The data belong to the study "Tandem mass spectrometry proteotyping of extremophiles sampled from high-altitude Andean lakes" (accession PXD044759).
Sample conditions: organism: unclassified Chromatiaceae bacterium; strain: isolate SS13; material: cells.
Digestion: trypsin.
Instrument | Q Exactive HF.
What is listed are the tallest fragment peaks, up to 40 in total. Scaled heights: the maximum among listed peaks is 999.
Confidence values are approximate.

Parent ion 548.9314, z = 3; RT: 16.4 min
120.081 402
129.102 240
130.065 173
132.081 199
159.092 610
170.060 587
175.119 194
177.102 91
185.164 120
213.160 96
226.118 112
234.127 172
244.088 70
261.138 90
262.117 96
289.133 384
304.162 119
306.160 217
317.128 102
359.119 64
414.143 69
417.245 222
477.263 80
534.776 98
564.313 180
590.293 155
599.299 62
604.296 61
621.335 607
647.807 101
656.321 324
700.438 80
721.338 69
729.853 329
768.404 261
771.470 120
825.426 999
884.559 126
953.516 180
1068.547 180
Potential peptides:
* WFNEDKGFGFIER 99%
PTMs: none; Chemical formula: C78H105N19O21; Calculated mass: 1643.7732 Da; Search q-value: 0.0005
Matched peaks:
175.12,y_1
304.16,y_2
417.25,y_3
564.31,y_4
621.34,y_5
768.40,y_6
825.43,y_7
953.52,y_8
477.26,y_8²⁺
1068.55,y_9
534.78,y_9²⁺
599.30,y_10²⁺
656.32,y_11²⁺
729.85,y_12²⁺
590.29,y_10-H2O²⁺
647.81,y_11-NH3²⁺
721.34,y_12-NH3²⁺
306.16,a_2
262.12,internal FN
359.12,internal NED
120.08,imm F
159.09,imm W